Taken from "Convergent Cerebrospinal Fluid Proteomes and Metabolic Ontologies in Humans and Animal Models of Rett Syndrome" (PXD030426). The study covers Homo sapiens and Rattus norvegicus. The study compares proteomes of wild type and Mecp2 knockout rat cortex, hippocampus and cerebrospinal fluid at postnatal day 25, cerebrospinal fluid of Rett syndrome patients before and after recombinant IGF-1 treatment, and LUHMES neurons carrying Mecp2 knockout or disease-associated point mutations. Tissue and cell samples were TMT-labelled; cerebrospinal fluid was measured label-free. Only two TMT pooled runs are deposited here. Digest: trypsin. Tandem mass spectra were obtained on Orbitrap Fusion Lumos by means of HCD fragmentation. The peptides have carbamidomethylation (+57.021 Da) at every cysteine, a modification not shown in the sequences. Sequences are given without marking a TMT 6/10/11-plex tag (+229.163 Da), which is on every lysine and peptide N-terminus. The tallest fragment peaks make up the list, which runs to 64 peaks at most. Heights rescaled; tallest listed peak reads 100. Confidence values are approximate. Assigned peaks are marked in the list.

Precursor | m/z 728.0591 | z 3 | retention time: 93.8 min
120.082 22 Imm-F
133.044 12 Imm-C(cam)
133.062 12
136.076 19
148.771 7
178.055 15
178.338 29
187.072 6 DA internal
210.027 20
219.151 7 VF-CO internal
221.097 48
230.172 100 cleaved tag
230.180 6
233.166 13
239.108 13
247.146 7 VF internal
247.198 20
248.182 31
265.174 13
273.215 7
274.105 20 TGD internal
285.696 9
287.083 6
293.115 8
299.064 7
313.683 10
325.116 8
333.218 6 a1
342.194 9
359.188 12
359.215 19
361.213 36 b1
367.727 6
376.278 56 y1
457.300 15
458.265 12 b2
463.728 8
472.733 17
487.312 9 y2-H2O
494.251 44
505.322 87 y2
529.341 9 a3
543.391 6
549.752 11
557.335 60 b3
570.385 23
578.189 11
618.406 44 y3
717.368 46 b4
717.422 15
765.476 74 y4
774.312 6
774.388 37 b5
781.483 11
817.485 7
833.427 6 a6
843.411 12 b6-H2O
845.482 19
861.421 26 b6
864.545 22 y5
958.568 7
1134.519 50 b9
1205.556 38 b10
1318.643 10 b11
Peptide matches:
* MPVCGSTGDALVFIEK, 99%
Chemical formula: C91[13C]8H162N20[15N]2O28S2; Theoretical neutral mass: 2181.1579 Da; Precursor error: -1.1 ppm; Share of listed intensity explained: 60%; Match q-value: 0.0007; Neutral mass: 2181.155 Da; Stretches of unproven order: T7-D9